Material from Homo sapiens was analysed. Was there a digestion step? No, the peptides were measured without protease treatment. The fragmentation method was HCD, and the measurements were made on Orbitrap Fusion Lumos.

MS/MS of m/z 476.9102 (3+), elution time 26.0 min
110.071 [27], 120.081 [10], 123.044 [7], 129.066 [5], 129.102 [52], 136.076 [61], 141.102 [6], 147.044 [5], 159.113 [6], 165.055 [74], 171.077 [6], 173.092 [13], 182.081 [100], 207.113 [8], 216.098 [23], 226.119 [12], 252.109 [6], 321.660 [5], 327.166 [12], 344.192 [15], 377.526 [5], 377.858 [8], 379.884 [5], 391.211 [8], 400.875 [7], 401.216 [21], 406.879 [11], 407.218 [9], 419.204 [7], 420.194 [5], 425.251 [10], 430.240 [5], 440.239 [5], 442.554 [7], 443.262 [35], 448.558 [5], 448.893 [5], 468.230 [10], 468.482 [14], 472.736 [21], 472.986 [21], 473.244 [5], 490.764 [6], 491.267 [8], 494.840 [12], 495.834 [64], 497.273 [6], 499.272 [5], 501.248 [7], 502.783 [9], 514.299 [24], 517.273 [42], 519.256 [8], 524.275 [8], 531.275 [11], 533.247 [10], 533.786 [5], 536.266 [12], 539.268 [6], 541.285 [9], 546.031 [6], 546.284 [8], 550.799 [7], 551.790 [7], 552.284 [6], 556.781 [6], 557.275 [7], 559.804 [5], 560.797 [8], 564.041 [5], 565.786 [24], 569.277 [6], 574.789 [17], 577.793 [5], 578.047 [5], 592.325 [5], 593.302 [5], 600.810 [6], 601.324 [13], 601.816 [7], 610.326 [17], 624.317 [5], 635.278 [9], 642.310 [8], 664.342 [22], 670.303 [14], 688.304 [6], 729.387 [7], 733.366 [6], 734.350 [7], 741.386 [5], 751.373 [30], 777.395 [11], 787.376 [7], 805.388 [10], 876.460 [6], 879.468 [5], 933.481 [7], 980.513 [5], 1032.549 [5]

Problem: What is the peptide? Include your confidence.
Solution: TNKVASQKGM[Oxidation]SVY
Probability correct: 99%

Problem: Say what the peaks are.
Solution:
- 182.081: y1
- 664.342: y12++
- 216.098: b2
- 344.192: b3
- 443.262: b4
- 514.299: b5
- 601.324: b6
- 729.387: b7
- 531.275: b10++
- 574.789: b11++
- 327.166: b3-NH3
- 425.251: b4-H2O
- 497.273: b5-NH3
- 565.786: b11-H2O++
- 401.216: SQKG internal
- 420.194: KGM[Oxidation]S internal
- 136.076: imm. Y

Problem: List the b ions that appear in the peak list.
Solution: b2, b3, b4, b5, b6, b7, b10 and b11.

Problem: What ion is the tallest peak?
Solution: m/z 182.081 is y1: the last residue (Y), charge 1+.

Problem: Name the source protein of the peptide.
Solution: Calponin-3 (CNN3, Q15417), residues 249 to 261.